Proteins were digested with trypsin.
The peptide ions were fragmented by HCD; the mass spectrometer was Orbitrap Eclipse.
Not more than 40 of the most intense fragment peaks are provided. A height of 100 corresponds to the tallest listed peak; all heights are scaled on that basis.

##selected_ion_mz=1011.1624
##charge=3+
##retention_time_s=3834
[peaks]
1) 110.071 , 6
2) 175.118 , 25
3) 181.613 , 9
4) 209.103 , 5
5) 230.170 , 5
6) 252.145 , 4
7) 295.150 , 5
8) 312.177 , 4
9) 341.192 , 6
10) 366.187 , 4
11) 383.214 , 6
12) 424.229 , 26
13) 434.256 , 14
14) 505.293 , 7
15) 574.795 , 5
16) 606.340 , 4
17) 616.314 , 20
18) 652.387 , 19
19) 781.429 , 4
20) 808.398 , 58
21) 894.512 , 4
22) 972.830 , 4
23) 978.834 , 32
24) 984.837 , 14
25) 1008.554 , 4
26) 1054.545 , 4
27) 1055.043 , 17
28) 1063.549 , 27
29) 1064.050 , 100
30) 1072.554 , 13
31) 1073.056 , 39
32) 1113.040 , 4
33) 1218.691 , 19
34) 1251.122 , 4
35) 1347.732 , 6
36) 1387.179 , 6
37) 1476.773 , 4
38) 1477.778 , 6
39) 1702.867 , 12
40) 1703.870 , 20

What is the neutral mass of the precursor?
Applying (m/z − 1.00728) × 3 yields 3030.465 Da.

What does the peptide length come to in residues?
Peptide length = 24 residues.

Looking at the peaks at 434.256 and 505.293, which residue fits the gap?
The gap equals 71.037 and corresponds to alanine (A), which has a residue mass of 71.037.

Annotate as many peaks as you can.
175.118,y1
312.177,y2
383.214,y3
652.387,y6
781.429,y7
894.512,y8
1008.554,y9
1218.691,y11
1347.732,y12
1476.773,y13
1702.867,y15
434.256,b1
505.293,b2
606.340,b3
808.398,b5
574.795,b8^2+
295.150,y2-NH3
366.187,y3-NH3
1063.549,y19-H3PO4^2+
616.314,b9-H3PO4^2+
209.103,internal AH
341.192,internal PSR
110.071,immonium H
1477.778,y13 isotope
1703.870,y15 isotope

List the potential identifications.
  [TMTpro]-EATSDPSRT[Phospho]PEEEPLNLEGLVAHR, 0.95